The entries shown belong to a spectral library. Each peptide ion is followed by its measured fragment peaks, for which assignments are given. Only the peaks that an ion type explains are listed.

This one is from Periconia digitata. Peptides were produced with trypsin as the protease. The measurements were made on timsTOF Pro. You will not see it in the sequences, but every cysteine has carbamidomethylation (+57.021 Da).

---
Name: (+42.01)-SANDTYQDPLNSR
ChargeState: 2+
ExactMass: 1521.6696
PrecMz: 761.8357
mz: [829.411,586.325,992.474,701.354,531.200,1093.521,513.189,676.254,1208.555,812.386,430.153,1376.606,975.447,508.197,805.301,514.171,683.342,937.356,919.336,1305.547,694.262,301.112]
int: [100,94,79,77,60,34,29,24,20,13,13,11,9,9,9,8,7,6,6,6,5,4]
ion: ["y7","y5","y8","y6","b5","y9","b5-H2O","b6-H2O","y10","y7-NH3","b4","y12-NH3","y8-NH3","DTYQ internal","b7-NH3","b5-NH3","y6-H2O","b8","b8-H2O","y11-NH3","b6","AND internal"]
ID confidence: very strong

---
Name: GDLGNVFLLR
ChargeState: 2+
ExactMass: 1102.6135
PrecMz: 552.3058
mz: [818.481,548.350,647.418,761.465,539.245,440.172,801.461,401.280,744.427,914.534,686.312,556.267,268.126,528.273]
int: [100,44,40,33,9,6,6,5,4,3,3,3,1,1]
ion: ["y7","y4","y5","y6","b6-NH3","b5-NH3","y7-NH3","y3","y6-NH3","y8-NH3","b7-NH3","b6","b3-H2O","a6"]
ID confidence: very strong